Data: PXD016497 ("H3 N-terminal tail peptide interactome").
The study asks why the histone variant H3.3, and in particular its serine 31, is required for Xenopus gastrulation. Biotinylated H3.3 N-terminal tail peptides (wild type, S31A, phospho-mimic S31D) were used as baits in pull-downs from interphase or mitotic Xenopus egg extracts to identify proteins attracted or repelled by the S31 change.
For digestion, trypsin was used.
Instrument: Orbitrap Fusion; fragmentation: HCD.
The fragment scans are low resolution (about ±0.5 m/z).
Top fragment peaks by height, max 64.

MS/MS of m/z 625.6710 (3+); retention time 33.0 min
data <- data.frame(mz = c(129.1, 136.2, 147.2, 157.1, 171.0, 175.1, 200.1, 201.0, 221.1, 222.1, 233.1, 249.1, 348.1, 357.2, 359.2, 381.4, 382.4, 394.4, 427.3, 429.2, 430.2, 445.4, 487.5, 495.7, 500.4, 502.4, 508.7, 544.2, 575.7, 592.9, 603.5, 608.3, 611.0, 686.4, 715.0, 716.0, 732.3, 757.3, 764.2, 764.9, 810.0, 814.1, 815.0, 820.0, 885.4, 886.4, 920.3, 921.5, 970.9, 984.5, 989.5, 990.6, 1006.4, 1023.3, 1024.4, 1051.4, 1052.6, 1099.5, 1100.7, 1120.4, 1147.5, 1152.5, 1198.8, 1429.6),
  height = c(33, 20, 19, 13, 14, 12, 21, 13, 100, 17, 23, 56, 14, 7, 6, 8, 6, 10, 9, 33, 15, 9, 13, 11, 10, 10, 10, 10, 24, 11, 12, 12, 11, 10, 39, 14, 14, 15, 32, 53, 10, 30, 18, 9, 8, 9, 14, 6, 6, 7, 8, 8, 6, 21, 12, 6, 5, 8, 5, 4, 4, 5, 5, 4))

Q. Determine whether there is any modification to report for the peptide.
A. No reportable modification.

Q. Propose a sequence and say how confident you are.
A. TFVVGGNTDVKVTQPGQK (0.99)

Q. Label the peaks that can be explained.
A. 129.1 (y(1)-H2O) | 147.2 (y(1)) | 221.1 (a(2)) | 249.1 (b(2)) | 348.1 (b(3)) | 429.2 (y(4)) | 495.7 (b(10)++) | 686.4 (y(13)++) | 715.0 (y(14)++) | 757.3 (y(7)) | 764.2 (y(15)++) | 814.1 (y(16)++) | 885.4 (y(8)) | 984.5 (y(9)) | 1099.5 (y(10)) | 1100.7 (y(10) M+1) | 1429.6 (b(14)-NH3)

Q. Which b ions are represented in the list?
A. b2, b3 and b10.

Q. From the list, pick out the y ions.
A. y1, y4, y7, y8, y9, y10, y13, y14, y15 and y16.

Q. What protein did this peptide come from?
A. Intracellular hyaluronan-binding protein 4.L (habp4.L, Q6PB22), residues 108 to 125; it is shared, with other genes numbering 1.

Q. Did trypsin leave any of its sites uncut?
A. 1; cleavage was missed after K11.